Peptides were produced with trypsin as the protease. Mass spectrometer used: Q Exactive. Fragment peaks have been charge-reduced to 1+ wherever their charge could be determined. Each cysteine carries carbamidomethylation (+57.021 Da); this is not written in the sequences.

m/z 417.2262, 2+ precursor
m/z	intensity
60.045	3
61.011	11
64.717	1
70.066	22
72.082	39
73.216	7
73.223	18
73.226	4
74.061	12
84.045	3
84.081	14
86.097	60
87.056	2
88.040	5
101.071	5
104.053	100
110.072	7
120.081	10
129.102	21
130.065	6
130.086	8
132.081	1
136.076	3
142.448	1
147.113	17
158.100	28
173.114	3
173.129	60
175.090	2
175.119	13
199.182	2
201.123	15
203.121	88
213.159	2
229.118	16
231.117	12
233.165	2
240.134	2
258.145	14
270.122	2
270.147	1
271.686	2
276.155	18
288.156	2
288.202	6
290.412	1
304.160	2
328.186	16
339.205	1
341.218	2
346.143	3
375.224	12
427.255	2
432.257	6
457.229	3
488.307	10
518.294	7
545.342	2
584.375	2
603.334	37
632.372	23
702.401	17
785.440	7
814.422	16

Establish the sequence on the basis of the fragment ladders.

The precursor has m/z 417.2262 and charge 2+, which gives a neutral mass of 832.438 Da.

y series, read from the C-terminus, beginning at water plus a proton (19.018):
y1 147.113: +128.095 = K
y2 276.155: +129.042 = E
y3 375.224: +99.069 = V
y4 488.307: +113.083 = L/I
y5 603.334: +115.027 = D
y6 702.401: +99.067 = V
Last y ion to whole peptide (MH+): 131.04 = M

b ions in order from the N-terminus, measured from a proton (1.007):
b2 231.117: +230.110 = possibly E + T, or M + V
b3 346.143: +115.026 = D

MVDLVEK, calculated mass 832.436 Da, is the peptide that was matched. The steps do not tell L from I, so the letters chosen there are not shown by the ladders.

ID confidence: 0.99
Marked peaks: {"147.113": "y1", "276.155": "y2", "375.224": "y3", "488.307": "y4", "603.334": "y5", "702.401": "y6", "231.117": "b2", "346.143": "b3", "129.102": "y1-H2O", "130.086": "y1-NH3", "258.145": "y2-H2O", "203.121": "a2", "201.123": "int. DL-CO", "213.159": "int. LV", "229.118": "int. DL", "328.186": "int. VDL", "427.255": "int. VDLV", "457.229": "int. DLVE", "72.082": "imm. V", "84.045": "imm. E-H2O", "84.081": "imm. K-NH3", "86.097": "imm. L/I", "88.040": "imm. D", "104.053": "imm. M"}